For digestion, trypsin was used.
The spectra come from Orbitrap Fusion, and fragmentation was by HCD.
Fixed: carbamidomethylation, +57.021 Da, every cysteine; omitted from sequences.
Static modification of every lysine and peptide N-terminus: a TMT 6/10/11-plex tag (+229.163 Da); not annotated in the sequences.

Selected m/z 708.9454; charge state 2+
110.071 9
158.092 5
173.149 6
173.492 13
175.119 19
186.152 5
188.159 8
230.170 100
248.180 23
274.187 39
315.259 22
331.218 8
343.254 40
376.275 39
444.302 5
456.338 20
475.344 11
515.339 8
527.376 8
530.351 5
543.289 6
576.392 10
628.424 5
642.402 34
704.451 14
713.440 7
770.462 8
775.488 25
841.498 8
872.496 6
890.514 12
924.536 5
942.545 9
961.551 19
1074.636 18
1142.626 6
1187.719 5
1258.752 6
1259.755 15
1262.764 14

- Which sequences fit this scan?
  - IIADAGATVK	almost certain, 99%

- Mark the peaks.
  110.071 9 unassigned
158.092 5 unassigned
173.149 6 unassigned
173.492 13 unassigned
175.119 19 unassigned
186.152 5 unassigned
188.159 8 unassigned
230.170 100 cleaved tag
248.180 23 unassigned
274.187 39 unassigned
315.259 22 a1
331.218 8 unassigned
343.254 40 b1
376.275 39 y1
444.302 5 unassigned
456.338 20 b2
475.344 11 y2
515.339 8 unassigned
527.376 8 b3
530.351 5 unassigned
543.289 6 unassigned
576.392 10 y3
628.424 5 unassigned
642.402 34 b4
704.451 14 y5
713.440 7 b5
770.462 8 b6
775.488 25 y6
841.498 8 b7
872.496 6 y7-H2O
890.514 12 y7
924.536 5 b8-H2O
942.545 9 b8
961.551 19 y8
1074.636 18 y9
1142.626 6 unassigned
1187.719 5 unassigned
1258.752 6 unassigned
1259.755 15 unassigned
1262.764 14 unassigned

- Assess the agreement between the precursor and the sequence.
  Error in ppm: +0.6 (calculated m/z 708.9450).